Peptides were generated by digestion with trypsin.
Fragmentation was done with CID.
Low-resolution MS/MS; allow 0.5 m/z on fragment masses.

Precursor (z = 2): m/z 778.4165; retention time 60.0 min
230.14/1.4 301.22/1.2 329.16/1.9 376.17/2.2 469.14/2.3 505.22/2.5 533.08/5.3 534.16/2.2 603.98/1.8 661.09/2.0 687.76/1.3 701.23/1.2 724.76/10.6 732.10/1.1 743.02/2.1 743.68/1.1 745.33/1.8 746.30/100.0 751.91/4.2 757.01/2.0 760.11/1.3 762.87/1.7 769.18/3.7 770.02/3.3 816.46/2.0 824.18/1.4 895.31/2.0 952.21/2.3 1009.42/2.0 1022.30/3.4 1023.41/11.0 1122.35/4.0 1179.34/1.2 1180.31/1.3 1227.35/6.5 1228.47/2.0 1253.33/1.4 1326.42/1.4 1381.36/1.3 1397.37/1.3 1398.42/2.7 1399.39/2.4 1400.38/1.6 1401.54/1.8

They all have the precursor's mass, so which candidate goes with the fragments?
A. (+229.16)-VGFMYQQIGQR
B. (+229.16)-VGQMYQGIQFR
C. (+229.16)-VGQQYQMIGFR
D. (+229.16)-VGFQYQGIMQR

D, that is, (+229.16)-VGFQYQGIMQR. Matched b and y ion counts: 7 for A, 3 for B, 4 for C and 14 for D.

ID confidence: almost certain
Identified fragments: [(505.22, "a3"), (533.08, "b3"), (534.16, "b3 iso1"), (769.18, "precursor-H2O^2"), (895.31, "y7"), (952.21, "b6"), (1009.42, "b7"), (1023.41, "y8"), (1122.35, "b8"), (1227.35, "y10"), (1228.47, "y10 iso1")]